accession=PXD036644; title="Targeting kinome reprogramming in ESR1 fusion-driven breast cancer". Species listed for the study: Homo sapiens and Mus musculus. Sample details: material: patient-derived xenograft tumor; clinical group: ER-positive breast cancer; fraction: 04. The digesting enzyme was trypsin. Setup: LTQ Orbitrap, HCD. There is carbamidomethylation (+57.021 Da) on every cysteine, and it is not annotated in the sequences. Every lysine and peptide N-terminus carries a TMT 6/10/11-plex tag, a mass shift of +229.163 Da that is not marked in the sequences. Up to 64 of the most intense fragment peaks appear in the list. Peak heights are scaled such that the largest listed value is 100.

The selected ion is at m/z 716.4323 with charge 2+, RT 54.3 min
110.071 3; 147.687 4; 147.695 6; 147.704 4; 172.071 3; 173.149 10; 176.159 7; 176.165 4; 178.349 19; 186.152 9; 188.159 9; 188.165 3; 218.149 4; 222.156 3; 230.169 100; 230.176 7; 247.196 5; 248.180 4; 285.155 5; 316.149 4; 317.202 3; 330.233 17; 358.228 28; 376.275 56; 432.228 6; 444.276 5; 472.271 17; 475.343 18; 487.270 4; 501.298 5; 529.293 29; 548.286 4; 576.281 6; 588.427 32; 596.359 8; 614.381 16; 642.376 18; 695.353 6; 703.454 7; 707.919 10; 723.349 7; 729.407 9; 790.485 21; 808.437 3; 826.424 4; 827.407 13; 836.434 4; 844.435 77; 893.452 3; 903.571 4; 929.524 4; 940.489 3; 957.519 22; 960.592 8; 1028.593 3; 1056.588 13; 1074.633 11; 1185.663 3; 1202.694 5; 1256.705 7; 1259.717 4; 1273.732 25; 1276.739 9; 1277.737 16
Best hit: QNGISDLVK
Reliability: 99%
Mods: only the fixed ones
Calculated monoisotopic mass: 1430.8499 Da
Precursor mass error: +0.1 ppm
Cleavages seen: 8 of 8
Precursor neutral mass: 1430.850 Da
Specificity: one end was not made by the enzyme
Order taken from the database: none
Annotation:
110.071 3 [unassigned]; 147.687 4 [unassigned]; 147.695 6 [unassigned]; 147.704 4 [unassigned]; 172.071 3 [int(NG)]; 173.149 10 [unassigned]; 176.159 7 [unassigned]; 176.165 4 [unassigned]; 178.349 19 [unassigned]; 186.152 9 [unassigned]; 188.159 9 [unassigned]; 188.165 3 [unassigned]; 218.149 4 [unassigned]; 222.156 3 [unassigned]; 230.169 100 [intact tag]; 230.176 7 [unassigned]; 247.196 5 [unassigned]; 248.180 4 [unassigned]; 285.155 5 [int(NGI)]; 316.149 4 [int(ISD)]; 317.202 3 [unassigned]; 330.233 17 [a1]; 358.228 28 [b1]; 376.275 56 [y1]; 432.228 6 [unassigned]; 444.276 5 [a2]; 472.271 17 [b2]; 475.343 18 [y2]; 487.270 4 [unassigned]; 501.298 5 [a3]; 529.293 29 [b3]; 548.286 4 [unassigned]; 576.281 6 [unassigned]; 588.427 32 [y3]; 596.359 8 [unassigned]; 614.381 16 [a4]; 642.376 18 [b4]; 695.353 6 [unassigned]; 703.454 7 [y4]; 707.919 10 [p-NH3(2+)]; 723.349 7 [unassigned]; 729.407 9 [b5]; 790.485 21 [y5]; 808.437 3 [unassigned]; 826.424 4 [b6-H2O]; 827.407 13 [b6-NH3]; 836.434 4 [unassigned]; 844.435 77 [b6]; 893.452 3 [unassigned]; 903.571 4 [y6]; 929.524 4 [a7]; 940.489 3 [b7-NH3]; 957.519 22 [b7]; 960.592 8 [y7]; 1028.593 3 [a8]; 1056.588 13 [b8]; 1074.633 11 [y8]; 1185.663 3 [unassigned]; 1202.694 5 [unassigned]; 1256.705 7 [unassigned]; 1259.717 4 [unassigned]; 1273.732 25 [unassigned]; 1276.739 9 [unassigned]; 1277.737 16 [unassigned]